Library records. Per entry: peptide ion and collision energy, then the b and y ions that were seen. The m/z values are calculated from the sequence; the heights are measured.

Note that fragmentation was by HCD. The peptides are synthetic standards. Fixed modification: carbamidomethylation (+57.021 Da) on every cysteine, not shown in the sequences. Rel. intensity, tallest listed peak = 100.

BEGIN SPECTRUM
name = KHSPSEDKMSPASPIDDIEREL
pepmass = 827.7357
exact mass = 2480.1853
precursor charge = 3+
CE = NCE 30
m/e, relative abundance, ion
132.10, 5.00, y1
266.16, 52.98, b2
353.19, 38.99, b3
417.25, 16.00, y3
455.22, 5.00, b8^2
520.75, 5.00, b9^2
546.29, 11.00, y4
550.29, 45.00, y9^2
564.26, 13.00, b10^2
593.80, 9.00, y10^2
648.31, 18.99, b12^2
659.37, 34.01, y5
666.32, 10.00, b6
677.85, 28.00, y12^2
691.82, 17.00, b13^2
774.40, 42.99, y6
781.35, 17.00, b7
850.93, 6.00, y15^2
889.43, 50.00, y7
909.44, 9.00, b8
911.92, 5.00, b17^2
1002.51, 20.00, y8
1065.01, 31.01, y19^2
1099.56, 100.00, y9
1108.52, 40.99, y20^2
1127.52, 17.00, b10
1177.05, 7.00, y21^2
1186.59, 41.99, y10
1257.63, 16.00, y11
1354.68, 36.01, y12
1441.72, 12.00, y13
END SPECTRUM

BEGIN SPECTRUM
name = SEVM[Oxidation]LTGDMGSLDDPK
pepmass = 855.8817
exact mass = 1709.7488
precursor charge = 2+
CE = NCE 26
m/e, relative abundance, ion
147.11, 3.00, y1
217.08, 25.00, b2
244.17, 58.98, y2
316.15, 28.00, b3
359.19, 9.00, y3
463.19, 52.00, b4
474.22, 7.00, y4
576.27, 21.00, b5
587.30, 6.00, y5
674.34, 6.00, y6
677.32, 16.00, b6
698.31, 18.99, y13^2
731.36, 26.00, y7
747.84, 20.00, y14^2
849.37, 7.00, b8
862.40, 22.00, y8
977.42, 14.00, y9
980.41, 3.00, b9
1034.45, 91.02, y10
1135.49, 100.00, y11
1248.58, 50.00, y12
1395.61, 14.00, y13
1467.60, 3.00, b14
END SPECTRUM

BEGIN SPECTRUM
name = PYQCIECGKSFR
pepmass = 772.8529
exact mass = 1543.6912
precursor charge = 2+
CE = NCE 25
m/e, relative abundance, ion
175.12, 17.00, y1
261.12, 23.00, b2
322.19, 9.00, y2
389.18, 41.99, b3
409.22, 26.00, y3
537.31, 8.00, y4
549.21, 26.00, b4
594.34, 12.00, y5
642.79, 100.00, y10^2
662.30, 16.00, b5
724.33, 60.01, y11^2
754.37, 32.01, y6
791.34, 20.00, b6
883.41, 52.98, y7
951.37, 7.00, b7
996.49, 28.00, y8
1136.49, 7.00, b9
1156.52, 60.01, y9
1284.58, 36.01, y10
1447.65, 6.00, y11
END SPECTRUM

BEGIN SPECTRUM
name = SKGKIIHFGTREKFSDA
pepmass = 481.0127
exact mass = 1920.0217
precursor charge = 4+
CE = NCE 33
m/e, relative abundance, ion
205.08, 30.00, y2
216.13, 37.01, b2
257.67, 2.00, b5^2
273.16, 2.00, b3
292.11, 6.00, y3
314.21, 5.00, b6^2
382.74, 21.00, b7^2
401.25, 12.00, b4
432.21, 26.00, y11^3
439.18, 4.00, y4
452.26, 4.00, b12^3
456.28, 5.00, b8^2
469.91, 3.00, y12^3
494.96, 5.00, b13^3
505.75, 16.00, y9^2
507.60, 9.00, y13^3
514.33, 13.00, b5
543.98, 9.00, b14^3
550.30, 10.00, y14^3
569.31, 100.00, y15^3
572.99, 18.01, b15^3
579.28, 66.99, y10^2
611.33, 22.00, b16^3
612.00, 20.00, y16^3
627.42, 6.00, b6
647.81, 93.99, y11^2
704.35, 46.00, y12^2
741.93, 3.00, b13^2
760.90, 42.99, y13^2
764.48, 3.00, b7
853.45, 3.00, y15^2
953.47, 6.00, y8
1010.49, 12.00, y9
1157.56, 15.00, y10
1294.62, 2.00, y11
END SPECTRUM

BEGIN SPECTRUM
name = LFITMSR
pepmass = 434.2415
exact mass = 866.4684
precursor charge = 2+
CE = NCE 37
m/e, relative abundance, ion
175.12, 35.01, y1
261.16, 26.00, b2
262.15, 8.00, y2
393.19, 16.00, y3
494.24, 72.02, y4
606.33, 5.00, b5
607.32, 100.00, y5
754.39, 30.00, y6
END SPECTRUM

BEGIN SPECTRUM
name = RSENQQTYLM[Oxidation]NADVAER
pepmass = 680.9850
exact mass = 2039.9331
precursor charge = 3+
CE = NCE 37
m/e, relative abundance, ion
175.12, 56.40, y1
244.12, 5.13, b4^2
244.14, 12.82, b2
304.16, 10.25, y2
308.15, 25.63, b5^2
372.18, 8.97, b6^2
373.18, 26.93, b3
375.20, 34.62, y3
422.70, 26.93, b7^2
461.21, 2.56, y8^2
474.27, 100.00, y4
487.23, 48.71, b4
589.29, 70.51, y5
615.28, 56.40, b5
634.29, 1.28, b10^2
660.33, 42.31, y6
743.34, 42.31, b6
774.37, 80.76, y7
784.34, 3.85, b13^2
844.39, 53.86, b7
869.40, 3.85, b15^2
921.41, 26.93, y8
1007.45, 47.44, b8
1034.49, 11.54, y9
1120.54, 16.66, b9
1197.56, 3.85, y10
1267.57, 1.28, b10
1298.60, 1.28, y11
END SPECTRUM

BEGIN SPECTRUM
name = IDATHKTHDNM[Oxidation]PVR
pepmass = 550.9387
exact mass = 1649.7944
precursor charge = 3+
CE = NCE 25
m/e, relative abundance, ion
229.12, 39.98, b2
557.28, 19.99, y9^2
625.81, 39.98, y10^2
676.33, 39.98, y11^2
711.85, 79.96, y12^2
769.36, 100.00, y13^2
END SPECTRUM

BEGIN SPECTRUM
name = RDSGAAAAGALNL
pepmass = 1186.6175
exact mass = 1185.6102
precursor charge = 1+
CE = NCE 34
m/e, relative abundance, ion
246.14, 16.00, y2
272.14, 100.00, b2
359.17, 27.00, b3
416.19, 16.00, b4
487.23, 27.00, b5
558.26, 25.00, b6
629.30, 29.00, b7
700.34, 16.00, b8
757.36, 30.00, b9
828.40, 16.00, b10
941.48, 38.99, b11
1055.52, 71.00, b12
END SPECTRUM